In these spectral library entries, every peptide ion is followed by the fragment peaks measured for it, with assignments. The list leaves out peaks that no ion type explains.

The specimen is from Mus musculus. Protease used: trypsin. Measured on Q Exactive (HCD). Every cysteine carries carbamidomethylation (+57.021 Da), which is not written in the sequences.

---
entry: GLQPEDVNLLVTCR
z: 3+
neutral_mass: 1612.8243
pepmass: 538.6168
mzs: [143.118, 171.113, 175.119, 183.113, 199.108, 201.124, 227.103, 299.172, 318.122, 335.148, 342.130, 419.170, 436.197, 441.198, 535.266, 545.291, 555.241, 648.350, 668.327, 761.436, 853.412, 875.476, 974.542, 1089.571]
intensities: [321, 169, 168, 18, 111, 53, 107, 104, 58, 61, 261, 36, 451, 59, 999, 28, 144, 554, 62, 151, 52, 160, 38, 135]
assignment: ["a2", "b2", "y1", "internal-VT-H2O", "internal-PE-CO", "internal-VT", "internal-PE", "b3", "y2-NH3", "y2", "internal-PED", "y3-NH3", "y3", "internal-PEDV", "y4", "y9++", "internal-PEDVN", "y5", "internal-PEDVNL", "y6", "b8", "y7", "y8", "y9"]
P(correct): 0.99

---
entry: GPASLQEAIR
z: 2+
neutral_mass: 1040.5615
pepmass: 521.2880
mzs: [84.045, 86.097, 101.072, 112.088, 127.087, 155.082, 175.119, 226.119, 313.151, 359.242, 488.286, 492.775, 616.345, 729.423, 816.459, 887.499]
intensities: [70, 999, 80, 37, 583, 678, 324, 221, 61, 58, 207, 49, 264, 173, 489, 284]
assignment: ["immonium E-H2O", "immonium L/I", "immonium Q", "immonium R-NH3", "a2", "b2", "y1", "b3", "b4", "y3", "y4", "y9++", "y5", "y6", "y7", "y8"]
P(correct): 0.99

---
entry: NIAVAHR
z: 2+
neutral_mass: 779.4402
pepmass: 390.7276
mzs: [72.081, 86.097, 87.056, 110.072, 112.087, 175.119, 200.139, 211.108, 228.134, 277.164, 299.172, 312.179, 383.215, 482.283, 536.295, 553.320]
intensities: [73, 403, 40, 112, 45, 247, 999, 29, 248, 51, 93, 46, 154, 224, 33, 708]
assignment: ["immonium V", "immonium L/I", "a1", "immonium H", "immonium R-NH3", "y1", "a2", "b2-NH3", "b2", "y5++", "b3", "y2", "y3", "y4", "y5-NH3", "y5"]
P(correct): 0.99